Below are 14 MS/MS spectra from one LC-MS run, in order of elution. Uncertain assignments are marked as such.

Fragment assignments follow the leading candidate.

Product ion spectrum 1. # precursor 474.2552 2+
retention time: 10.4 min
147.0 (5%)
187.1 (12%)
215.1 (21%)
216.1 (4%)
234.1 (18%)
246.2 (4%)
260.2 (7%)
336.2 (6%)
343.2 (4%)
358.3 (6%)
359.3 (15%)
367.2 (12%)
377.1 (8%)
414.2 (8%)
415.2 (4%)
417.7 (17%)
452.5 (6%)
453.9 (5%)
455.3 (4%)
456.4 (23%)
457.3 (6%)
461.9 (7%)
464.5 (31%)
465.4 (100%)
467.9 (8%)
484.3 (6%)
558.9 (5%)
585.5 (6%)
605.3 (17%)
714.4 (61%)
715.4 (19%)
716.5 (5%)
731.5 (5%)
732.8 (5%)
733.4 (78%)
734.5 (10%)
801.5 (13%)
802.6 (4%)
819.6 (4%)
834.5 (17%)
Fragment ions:
y1 147.0
a2 187.1
b2 215.1
b3 343.2
y3-H2O 359.3
y6^2 367.2
y3 377.1
y7^2 417.7
b4-NH3 455.3
p-H2O^2 465.4
y5 605.3
y6 733.4
y6+i 734.5
b7 801.5
b7+i 802.6
y7 834.5
Top candidate: ITQEVTEK (confident)

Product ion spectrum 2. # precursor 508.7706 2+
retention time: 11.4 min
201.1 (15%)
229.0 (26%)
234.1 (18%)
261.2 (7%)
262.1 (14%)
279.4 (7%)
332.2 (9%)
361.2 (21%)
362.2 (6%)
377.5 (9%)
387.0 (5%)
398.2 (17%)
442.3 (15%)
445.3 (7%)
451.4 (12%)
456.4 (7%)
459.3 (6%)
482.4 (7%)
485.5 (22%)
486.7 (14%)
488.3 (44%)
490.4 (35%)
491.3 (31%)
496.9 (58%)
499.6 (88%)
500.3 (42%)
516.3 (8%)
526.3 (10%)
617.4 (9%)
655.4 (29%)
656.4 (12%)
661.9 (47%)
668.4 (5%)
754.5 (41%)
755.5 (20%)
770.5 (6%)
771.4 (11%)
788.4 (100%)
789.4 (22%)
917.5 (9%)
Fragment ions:
a2 201.1
b2 229.0
y2 261.2
y3 332.2
y4 445.3
y9^2 459.3
p-H2O^2 499.6
y5 516.3
y6 617.4
b7-NH3 668.4
y8-H2O 770.5
y8-NH3 771.4
y8 788.4
y8+i 789.4
y9 917.5
Top candidate: VEGNTALANK (confident)

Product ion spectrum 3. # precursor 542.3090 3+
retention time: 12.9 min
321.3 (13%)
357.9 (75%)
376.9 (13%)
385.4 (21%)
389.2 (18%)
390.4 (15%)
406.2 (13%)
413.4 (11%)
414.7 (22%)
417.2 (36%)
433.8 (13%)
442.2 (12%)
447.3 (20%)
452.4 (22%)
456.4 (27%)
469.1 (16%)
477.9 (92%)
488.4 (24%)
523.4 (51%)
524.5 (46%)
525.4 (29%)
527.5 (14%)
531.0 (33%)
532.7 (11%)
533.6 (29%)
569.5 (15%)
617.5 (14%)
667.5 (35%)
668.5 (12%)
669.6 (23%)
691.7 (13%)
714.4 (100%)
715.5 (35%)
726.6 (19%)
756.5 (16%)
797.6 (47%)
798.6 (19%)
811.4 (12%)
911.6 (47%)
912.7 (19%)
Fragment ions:
y6^2 357.9
y3 389.2
b10-H2O^2 447.3
b10^2 456.4
y4 488.4
b5-H2O 523.4
b12^2 569.5
y5 617.5
b7 669.6
y6 714.4
y6+i 715.5
b8 726.6
y15^2 756.5
b9 797.6
b9+i 798.6
y7-NH3 811.4
b10 911.6
b10+i 912.7
Top candidate: LTRGLGAGANPEVGK(cam)K (tentative); or LTRGLGAGANPEVGKK(cam) (doubtful)
The site of the modification is ambiguous.

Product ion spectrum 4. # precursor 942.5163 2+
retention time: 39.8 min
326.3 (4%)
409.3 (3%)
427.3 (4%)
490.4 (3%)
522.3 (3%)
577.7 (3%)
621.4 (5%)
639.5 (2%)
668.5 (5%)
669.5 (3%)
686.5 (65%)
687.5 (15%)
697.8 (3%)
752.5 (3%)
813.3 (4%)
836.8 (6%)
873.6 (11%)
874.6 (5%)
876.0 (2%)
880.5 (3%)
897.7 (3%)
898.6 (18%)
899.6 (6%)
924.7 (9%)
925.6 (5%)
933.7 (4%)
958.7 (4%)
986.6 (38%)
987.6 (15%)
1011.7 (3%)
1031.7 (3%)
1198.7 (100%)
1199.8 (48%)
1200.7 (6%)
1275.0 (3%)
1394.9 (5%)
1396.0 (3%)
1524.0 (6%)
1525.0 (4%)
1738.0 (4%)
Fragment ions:
y4 490.4
y6-H2O 668.5
y6 686.5
y6+i 687.5
y15^2 836.8
b8 873.6
b8+i 874.6
y8-H2O 880.5
y8 898.6
y8+i 899.6
p-H2O^2 933.7
a9 958.7
b9 986.6
b9+i 987.6
y9 1011.7
b11 1198.7
b11+i 1199.8
b13 1394.9
b13+i 1396.0
b14 1524.0
b14+i 1525.0
b16 1738.0
Top candidate: VIGC(cam)SRSLLPDPVETLK (confident)

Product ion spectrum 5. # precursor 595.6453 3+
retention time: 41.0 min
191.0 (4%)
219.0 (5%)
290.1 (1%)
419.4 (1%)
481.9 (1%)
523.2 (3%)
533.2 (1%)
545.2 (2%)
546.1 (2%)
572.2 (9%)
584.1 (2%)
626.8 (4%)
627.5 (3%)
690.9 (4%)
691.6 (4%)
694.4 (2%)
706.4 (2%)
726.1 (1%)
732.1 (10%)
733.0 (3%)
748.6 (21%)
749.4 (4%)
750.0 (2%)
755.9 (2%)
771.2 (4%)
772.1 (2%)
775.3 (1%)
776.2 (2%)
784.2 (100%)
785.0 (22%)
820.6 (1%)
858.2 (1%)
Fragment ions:
a2 191.0
b2 219.0
y13^3 523.2
y14^3 572.2
y10^2 626.8
y11^2 690.9
y12^2 748.6
y13^2 784.2
Top candidate: AFADQYEQLKPSFIK (fairly confident)

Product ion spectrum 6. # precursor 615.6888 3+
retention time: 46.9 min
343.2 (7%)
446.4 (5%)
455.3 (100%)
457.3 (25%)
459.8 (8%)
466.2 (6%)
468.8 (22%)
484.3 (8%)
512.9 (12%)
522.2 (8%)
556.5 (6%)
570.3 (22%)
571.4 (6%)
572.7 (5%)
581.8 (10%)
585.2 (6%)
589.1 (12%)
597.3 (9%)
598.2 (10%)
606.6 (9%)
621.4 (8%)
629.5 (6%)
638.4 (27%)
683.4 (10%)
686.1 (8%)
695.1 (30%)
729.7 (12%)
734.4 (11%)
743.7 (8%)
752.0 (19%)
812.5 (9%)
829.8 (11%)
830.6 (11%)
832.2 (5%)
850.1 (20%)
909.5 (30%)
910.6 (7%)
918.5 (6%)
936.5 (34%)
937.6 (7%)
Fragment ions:
y3 343.2
y8-H2O^2 446.4
y8^2 455.3
y4 457.3
b9-H2O^2 459.8
b9^2 468.8
y9^2 512.9
b5 522.2
y10^2 556.5
y5 570.3
y5+i 571.4
b11^2 581.8
b6 621.4
b12^2 638.4
y6 683.4
b13-H2O^2 686.1
b13^2 695.1
b7 734.4
b14^2 752.0
y7 812.5
b16^2 850.1
y8 909.5
y8+i 910.6
b9-H2O 918.5
b9 936.5
b9+i 937.6
Top candidate: SAHLLVLSDPELLNPVK (confident)

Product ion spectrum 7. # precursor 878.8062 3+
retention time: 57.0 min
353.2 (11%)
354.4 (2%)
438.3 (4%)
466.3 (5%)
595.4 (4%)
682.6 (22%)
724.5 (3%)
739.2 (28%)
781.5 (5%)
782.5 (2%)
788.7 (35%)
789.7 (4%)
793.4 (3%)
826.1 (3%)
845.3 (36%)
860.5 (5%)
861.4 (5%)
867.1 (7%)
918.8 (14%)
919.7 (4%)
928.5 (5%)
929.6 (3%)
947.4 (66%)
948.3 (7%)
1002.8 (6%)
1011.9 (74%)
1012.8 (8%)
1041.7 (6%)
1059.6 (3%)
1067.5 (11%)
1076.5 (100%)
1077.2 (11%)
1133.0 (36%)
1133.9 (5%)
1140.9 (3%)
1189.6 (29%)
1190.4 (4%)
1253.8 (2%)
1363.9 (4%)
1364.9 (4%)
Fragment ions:
b3-H2O 353.2
b4-H2O 466.3
b5-H2O 595.4
y12^2 682.6
b6-H2O 724.5
y13^2 739.2
b7-H2O 781.5
y14^2 788.7
y21^3 793.4
y15^2 845.3
b15^2 860.5
y16^2 918.8
b8-H2O 928.5
b8-H2O+i 929.6
y17^2 947.4
y18^2 1011.9
b9 1059.6
y19-H2O^2 or y19-NH3^2 1067.5
y19^2 1076.5
y20^2 1133.0
y21^2 1189.6
Top candidate: EQLLEEGFIVLPYTSDDVVLARK (confident)

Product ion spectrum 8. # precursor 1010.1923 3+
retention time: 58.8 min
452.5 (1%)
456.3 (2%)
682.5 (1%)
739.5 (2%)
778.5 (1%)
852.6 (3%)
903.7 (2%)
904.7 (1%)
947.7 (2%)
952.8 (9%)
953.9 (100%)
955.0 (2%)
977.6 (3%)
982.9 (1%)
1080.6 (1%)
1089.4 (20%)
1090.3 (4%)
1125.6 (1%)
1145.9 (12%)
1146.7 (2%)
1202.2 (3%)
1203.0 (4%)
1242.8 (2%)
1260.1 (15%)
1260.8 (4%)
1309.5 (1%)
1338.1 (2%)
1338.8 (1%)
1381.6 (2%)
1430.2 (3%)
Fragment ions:
b8 739.5
b9 852.6
y17^2 952.8
y26^3 953.9
y27^3 977.6
y19^2 1089.4
y20^2 1145.9
y21^2 1202.2
y22^2 1260.1
y24^2 1338.1
y25^2 1381.6
y26^2 1430.2
Top candidate: VAPSGVDLIC(cam)IPAFTDIQIDGEERTAIK (fairly confident)

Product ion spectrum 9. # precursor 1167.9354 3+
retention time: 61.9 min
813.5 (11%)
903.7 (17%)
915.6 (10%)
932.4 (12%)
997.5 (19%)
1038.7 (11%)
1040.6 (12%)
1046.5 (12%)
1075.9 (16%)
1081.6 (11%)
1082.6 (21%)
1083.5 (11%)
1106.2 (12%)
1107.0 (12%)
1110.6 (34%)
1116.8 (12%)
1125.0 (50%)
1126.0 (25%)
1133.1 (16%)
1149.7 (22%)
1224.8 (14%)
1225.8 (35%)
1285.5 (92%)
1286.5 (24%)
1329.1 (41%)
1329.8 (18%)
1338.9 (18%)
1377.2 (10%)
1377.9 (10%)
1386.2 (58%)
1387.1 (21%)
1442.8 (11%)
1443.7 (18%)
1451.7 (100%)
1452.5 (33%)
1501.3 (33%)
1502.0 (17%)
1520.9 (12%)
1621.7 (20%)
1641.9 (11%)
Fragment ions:
y14^2 813.5
y8 903.7
b8 932.4
y28^3 1081.6
y19^2 1106.2
y11 or y22^2 1285.5
y23^2 1329.1
y24^2 1386.2
y25-H2O^2 1442.8
y25^2 1451.7
y26^2 1501.3
y28^2 1621.7
Top candidate: MQLQVMNSPFN(deam)QEQAELLNRLLPTLTESQK (tentative); or MQLQVMNSPFNQEQAELLN(deam)RLLPTLTESQK (doubtful); or MQLQVMNSPFNQEQAELLNRLLPTLTESQK selected as M+1 (doubtful); or MQLQVMN(deam)SPFNQEQAELLNRLLPTLTESQK (doubtful)
Either deamidation, or the instrument picked a heavier isotope.

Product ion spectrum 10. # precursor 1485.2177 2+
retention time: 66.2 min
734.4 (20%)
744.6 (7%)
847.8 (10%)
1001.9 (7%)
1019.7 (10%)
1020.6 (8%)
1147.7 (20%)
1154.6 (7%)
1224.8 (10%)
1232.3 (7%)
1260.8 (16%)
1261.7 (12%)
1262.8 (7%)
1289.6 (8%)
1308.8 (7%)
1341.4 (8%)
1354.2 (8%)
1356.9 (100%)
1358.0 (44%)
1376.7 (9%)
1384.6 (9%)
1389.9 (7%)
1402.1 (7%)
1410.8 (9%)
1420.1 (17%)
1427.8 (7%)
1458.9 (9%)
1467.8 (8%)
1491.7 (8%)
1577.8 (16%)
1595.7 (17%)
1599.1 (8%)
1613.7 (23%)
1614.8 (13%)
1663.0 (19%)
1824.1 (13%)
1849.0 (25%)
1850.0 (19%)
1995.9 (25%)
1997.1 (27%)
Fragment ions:
y6 734.4
y9 1019.7
y9+i 1020.6
y10 1147.7
y22-H2O^2 1224.8
y11 1260.8
y11+i 1261.7
b13-H2O 1289.6
y12 1389.9
y13-H2O 1458.9
y14 1663.0
y16 1849.0
y16+i 1850.0
y17 1995.9
y17+i 1997.1
Top candidate: AFIN(deam)GNTGVVFGEWSEIQTAIEENQSK (tentative); or AFINGNTGVVFGEWSEIQTAIEENQSK selected as M+1 (doubtful); or AFINGN(deam)TGVVFGEWSEIQTAIEENQSK (doubtful)

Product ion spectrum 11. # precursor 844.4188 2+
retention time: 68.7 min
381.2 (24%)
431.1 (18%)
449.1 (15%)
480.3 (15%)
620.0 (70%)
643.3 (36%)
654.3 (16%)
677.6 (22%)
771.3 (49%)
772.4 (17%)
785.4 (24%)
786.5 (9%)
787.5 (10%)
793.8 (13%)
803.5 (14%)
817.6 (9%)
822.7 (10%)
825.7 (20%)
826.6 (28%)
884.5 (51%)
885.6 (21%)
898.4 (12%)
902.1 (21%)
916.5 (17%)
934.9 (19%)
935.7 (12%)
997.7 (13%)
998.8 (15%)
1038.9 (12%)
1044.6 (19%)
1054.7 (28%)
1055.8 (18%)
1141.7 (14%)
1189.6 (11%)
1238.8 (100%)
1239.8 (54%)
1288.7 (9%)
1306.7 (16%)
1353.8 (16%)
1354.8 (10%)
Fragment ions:
y3 381.2
b4-H2O 431.1
b4 449.1
y4 480.3
y11^2 620.0
y5 643.3
y12^2 677.6
y6 771.3
y6+i 772.4
b8-H2O 785.4
b8-H2O+i 786.5
b8 803.5
y7 884.5
y7+i 885.6
b9-H2O 898.4
b9 916.5
y8 997.7
b10 1044.6
y9 1054.7
y9+i 1055.8
y10 1141.7
b11-H2O 1189.6
y11 1238.8
y11+i 1239.8
b12-H2O 1288.7
b12 1306.7
y12 1353.8
y12+i 1354.8
Top candidate: EGFDPSGLIQYVFSK selected as M+1 (fairly confident)

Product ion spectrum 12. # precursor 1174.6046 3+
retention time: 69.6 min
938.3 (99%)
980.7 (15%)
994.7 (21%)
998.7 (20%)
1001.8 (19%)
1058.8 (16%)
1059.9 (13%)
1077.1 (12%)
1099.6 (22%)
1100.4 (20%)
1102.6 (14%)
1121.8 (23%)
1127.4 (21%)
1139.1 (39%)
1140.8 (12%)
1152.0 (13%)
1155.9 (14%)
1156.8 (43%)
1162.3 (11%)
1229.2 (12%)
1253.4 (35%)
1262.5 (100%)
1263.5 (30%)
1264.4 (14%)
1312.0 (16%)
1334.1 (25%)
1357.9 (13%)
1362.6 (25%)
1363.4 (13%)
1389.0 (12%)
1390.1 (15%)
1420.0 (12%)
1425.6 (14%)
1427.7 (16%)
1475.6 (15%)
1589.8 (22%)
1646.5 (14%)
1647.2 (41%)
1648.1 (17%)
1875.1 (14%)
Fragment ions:
y18^2 938.3
b10-H2O 980.7
y19^2 994.7
b10 998.7
y9 1001.8
y10 1058.8
y10+i 1059.9
y22^2 1156.8
y24-H2O^2 1253.4
y24^2 1262.5
y25^2 1312.0
b27-H2O^2 1357.9
y14 1389.0
y27^2 1425.6
b16 1647.2
b16+i 1648.1
y18 1875.1
Top candidate: ITVSN(deam)GVLNVPNNPIIPFIEGDGTGPDIWNAASK selected as M+1 (tentative); or ITVSN(deam)GVLNVPN(deam)NPIIPFIEGDGTGPDIWNAASK (doubtful); or ITVSNGVLNVPNN(deam)PIIPFIEGDGTGPDIWNAASK selected as M+1 (doubtful); or ITVSN(deam)GVLNVPNN(deam)PIIPFIEGDGTGPDIWNAASK (doubtful)

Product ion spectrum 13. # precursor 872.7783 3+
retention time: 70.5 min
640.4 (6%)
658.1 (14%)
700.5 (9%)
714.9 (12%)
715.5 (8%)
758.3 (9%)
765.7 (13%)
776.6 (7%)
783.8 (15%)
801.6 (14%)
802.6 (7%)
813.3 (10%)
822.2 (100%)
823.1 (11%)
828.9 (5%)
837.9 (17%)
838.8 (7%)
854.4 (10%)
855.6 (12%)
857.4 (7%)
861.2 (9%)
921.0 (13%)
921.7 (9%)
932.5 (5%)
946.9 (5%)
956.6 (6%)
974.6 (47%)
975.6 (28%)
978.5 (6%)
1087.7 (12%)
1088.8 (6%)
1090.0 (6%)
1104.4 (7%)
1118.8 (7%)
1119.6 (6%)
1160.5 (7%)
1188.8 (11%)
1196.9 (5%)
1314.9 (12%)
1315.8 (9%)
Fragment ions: none made
Top candidate: no peptide assigned

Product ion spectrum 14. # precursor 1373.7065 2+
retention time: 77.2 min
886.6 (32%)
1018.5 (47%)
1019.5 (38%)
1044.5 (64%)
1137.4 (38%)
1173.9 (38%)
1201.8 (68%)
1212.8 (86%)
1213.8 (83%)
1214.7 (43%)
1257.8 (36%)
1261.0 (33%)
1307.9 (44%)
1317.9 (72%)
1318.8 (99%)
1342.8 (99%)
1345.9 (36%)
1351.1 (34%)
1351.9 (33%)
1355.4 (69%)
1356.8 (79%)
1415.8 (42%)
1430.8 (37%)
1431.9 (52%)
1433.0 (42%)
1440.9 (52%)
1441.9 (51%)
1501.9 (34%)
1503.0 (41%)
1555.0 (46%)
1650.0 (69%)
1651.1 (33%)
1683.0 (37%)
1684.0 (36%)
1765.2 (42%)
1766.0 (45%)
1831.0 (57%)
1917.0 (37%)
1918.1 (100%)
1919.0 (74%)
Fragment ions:
y9 1018.5
y9+i 1019.5
y12 1317.9
y13 1430.8
y14 1501.9
Top candidate: SILDNEPVIDFALGELYFAQGAYAK selected as M+2 (tentative)

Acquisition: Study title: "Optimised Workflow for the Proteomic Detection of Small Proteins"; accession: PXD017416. Organism(s): Bacillus subtilis subsp. subtilis str. 168. Experimental condition: strain: 168 trp+; material: cells (intracellular proteins); extract: Lys-C digest; method: LTQ Orbitrap Elite, CID. The method of fragmentation was CID. Fragment m/z values are accurate only to about 0.5.